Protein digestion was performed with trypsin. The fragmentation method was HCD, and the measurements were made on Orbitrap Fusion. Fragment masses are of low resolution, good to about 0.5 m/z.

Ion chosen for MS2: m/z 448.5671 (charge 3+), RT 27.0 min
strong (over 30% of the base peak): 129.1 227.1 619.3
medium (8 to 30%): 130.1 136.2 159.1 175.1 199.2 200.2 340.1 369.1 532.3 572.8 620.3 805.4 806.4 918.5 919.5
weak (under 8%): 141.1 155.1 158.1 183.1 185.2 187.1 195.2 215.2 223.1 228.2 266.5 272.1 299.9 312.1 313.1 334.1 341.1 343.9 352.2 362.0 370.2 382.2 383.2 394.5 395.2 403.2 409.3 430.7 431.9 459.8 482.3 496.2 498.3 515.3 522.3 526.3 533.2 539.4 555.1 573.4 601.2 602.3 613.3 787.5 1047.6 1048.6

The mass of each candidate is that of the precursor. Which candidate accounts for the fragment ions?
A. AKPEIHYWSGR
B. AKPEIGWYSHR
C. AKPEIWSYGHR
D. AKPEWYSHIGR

C = AKPEIWSYGHR. Match counts for b and y ions: 9 for A, 10 for B, 15 for C and 8 for D.

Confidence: 0.99
Peak identities:
  619.3 y5
  805.4 y6
  369.1 y3
  159.1 Imm-W
  918.5 y7
  532.3 y4
  136.2 Imm-Y
  175.1 y1
  620.3 y5+i
  806.4 y6+i
  572.8 y9^2
  919.5 y7+i
  1047.6 y8
  370.2 y3+i
  533.2 y4+i
  312.1 y2
  1048.6 y8+i
  459.8 y7^2
  183.1 b2-NH3
  403.2 y6^2
  409.3 b4-NH3
  352.2 y3-NH3
  158.1 y1-NH3
  539.4 b5